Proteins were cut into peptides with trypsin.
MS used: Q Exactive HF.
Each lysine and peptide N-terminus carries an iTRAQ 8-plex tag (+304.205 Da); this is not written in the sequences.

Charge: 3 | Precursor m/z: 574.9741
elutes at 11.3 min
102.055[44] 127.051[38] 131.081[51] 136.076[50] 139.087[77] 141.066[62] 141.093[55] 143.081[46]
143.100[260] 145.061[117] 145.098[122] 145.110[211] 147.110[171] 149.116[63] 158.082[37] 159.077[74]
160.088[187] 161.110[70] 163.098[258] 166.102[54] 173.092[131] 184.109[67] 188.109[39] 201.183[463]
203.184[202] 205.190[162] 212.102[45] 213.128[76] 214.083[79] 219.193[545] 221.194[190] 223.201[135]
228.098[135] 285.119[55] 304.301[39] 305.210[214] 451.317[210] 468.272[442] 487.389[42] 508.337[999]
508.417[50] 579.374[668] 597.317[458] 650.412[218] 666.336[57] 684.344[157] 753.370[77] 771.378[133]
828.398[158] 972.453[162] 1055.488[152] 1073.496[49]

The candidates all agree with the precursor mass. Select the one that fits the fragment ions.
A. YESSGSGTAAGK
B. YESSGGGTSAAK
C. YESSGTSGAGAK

Answer: A
Ion types: b and y; matched: 11 for A, 6 for B and 9 for C.

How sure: secure
Peak annotations: 451.317 = y1; 508.337 = y2; 579.374 = y3; 650.412 = y4; 468.272 = b1; 597.317 = b2; 684.344 = b3; 771.378 = b4; 828.398 = b5; 972.453 = b7; 1073.496 = b8; 666.336 = b3-H2O; 753.370 = b4-H2O; 1055.488 = b8-H2O; 127.051 = internal-SG-H2O; 131.081 = internal-GT-CO; 141.066 = internal-GT-H2O; 143.081 = internal-AA; 145.061 = internal-SG; 145.098 = internal-TA-CO; 159.077 = internal-GT; 173.092 = internal-TA; 102.055 = immonium E; 136.076 = immonium Y; 305.210 = whole tag